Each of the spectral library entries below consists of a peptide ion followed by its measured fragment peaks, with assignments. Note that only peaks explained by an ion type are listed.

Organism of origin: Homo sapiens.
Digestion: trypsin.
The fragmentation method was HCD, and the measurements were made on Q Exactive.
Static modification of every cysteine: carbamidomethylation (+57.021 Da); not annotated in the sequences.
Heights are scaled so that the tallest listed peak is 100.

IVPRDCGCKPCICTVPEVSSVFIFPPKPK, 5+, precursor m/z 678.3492
185.165	57	a2
195.114	2	int. PP
199.109	14	int. PE-CO
213.160	18	b2
217.134	5	int. FP-CO
226.155	18	y2-H2O
227.103	32	int. PE
233.165	10	int. FI-CO
244.166	15	y2
245.129	5	int. FP
254.162	13	int. PR
258.091	11	int. PC
261.160	5	int. FI
283.688	4	y5^2
323.209	38	int. PPK
326.172	17	int. VPE
369.188	10	int. PRD
371.175	7	int. PCI
395.193	9	b10^3
413.204	6	int. PEVS
469.316	15	y4
470.277	5	int. FPPK
566.368	100	y5
581.346	6	b5
713.436	38	y6
786.448	5	y14^2
826.523	15	y7
850.375	2	b14-H2O^2
958.433	3	b8
973.592	23	y8
1072.664	7	y9
1086.531	3	b9
1159.679	7	y10
1246.728	10	y11
1345.787	6	y12
Match confidence: 99%

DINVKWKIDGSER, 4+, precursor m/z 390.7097
186.124	43	int. NV-CO
201.123	91	a2
211.108	9	b2-H2O
214.118	9	int. NV
228.134	5	int. IN
228.171	7	int. VK
229.119	8	b2
286.151	20	y2-H2O
287.136	4	y2-NH3
304.161	33	y2
315.181	20	int. KW
394.202	6	y7-NH3^2
402.714	13	y7^2
406.561	8	y10^3
428.266	5	int. WKI
430.204	9	y4-H2O
443.279	6	int. KWK
444.573	10	y11^3
448.215	100	y4
495.753	16	y8^2
528.291	9	int. NVKW
545.234	10	y5-H2O
546.219	7	y5-NH3
550.795	6	y9-H2O^2
551.290	8	y9-NH3^2
559.801	33	y9^2
563.242	99	y5
609.336	7	y10^2
658.315	10	y6-H2O
676.326	72	y6
786.411	4	y7-H2O
804.421	46	y7
972.481	5	y8-H2O
990.499	34	y8
Match confidence: 99%